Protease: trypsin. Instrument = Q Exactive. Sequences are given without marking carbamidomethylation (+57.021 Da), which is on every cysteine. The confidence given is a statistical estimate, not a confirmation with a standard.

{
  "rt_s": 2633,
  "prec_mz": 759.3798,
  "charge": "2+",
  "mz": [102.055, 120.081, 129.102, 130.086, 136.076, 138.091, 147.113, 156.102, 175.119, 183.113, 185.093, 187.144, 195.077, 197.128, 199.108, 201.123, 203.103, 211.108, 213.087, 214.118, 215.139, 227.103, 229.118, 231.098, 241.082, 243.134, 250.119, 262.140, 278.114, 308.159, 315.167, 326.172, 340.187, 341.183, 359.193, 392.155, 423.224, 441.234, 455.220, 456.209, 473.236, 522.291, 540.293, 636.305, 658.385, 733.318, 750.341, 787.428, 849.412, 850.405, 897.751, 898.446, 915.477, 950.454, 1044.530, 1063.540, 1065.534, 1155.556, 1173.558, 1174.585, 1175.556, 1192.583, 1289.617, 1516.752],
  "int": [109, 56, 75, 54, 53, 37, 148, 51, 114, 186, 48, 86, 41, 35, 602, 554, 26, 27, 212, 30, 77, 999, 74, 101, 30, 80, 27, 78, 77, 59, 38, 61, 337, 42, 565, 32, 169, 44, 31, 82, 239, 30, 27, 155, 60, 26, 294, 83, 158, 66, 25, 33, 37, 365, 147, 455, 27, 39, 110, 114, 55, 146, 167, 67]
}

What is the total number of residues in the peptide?
Length: 13 residues.

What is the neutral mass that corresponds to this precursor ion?
Subtract 1.00728 from the m/z and multiply the result by 2: 1516.745 Da.

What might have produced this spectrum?
EVPELTVNYNPDK
Confidence: 0.99
Alternatives: none

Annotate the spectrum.
102.055 is a1; 129.102 is y1-H2O; 130.086 is y1-NH3; 136.076 is imm(Y); 147.113 is y1; 185.093 is int(PD-CO); 187.144 is int(LT-CO); 197.128 is int(VP); 199.108 is int(PE-CO); 201.123 is a2; 211.108 is b2-H2O; 213.087 is int(PD); 214.118 is int(VN); 215.139 is int(LT); 227.103 is int(PE); 229.118 is b2; 243.134 is int(EL); 250.119 is int(NY-CO); 262.140 is y2; 278.114 is int(NY); 308.159 is b3-H2O; 315.167 is int(TVN); 326.172 is b3; 340.187 is int(PEL); 341.183 is y3-H2O; 359.193 is y3; 392.155 is int(NYN); 441.234 is int(PELT); 456.209 is y4-NH3; 473.236 is y4; 636.305 is y5; 733.318 is y6-NH3; 750.341 is y6; 849.412 is y7; 950.454 is y8; 1063.540 is y9; 1174.585 is y10-H2O; 1175.556 is y10-NH3; 1192.583 is y10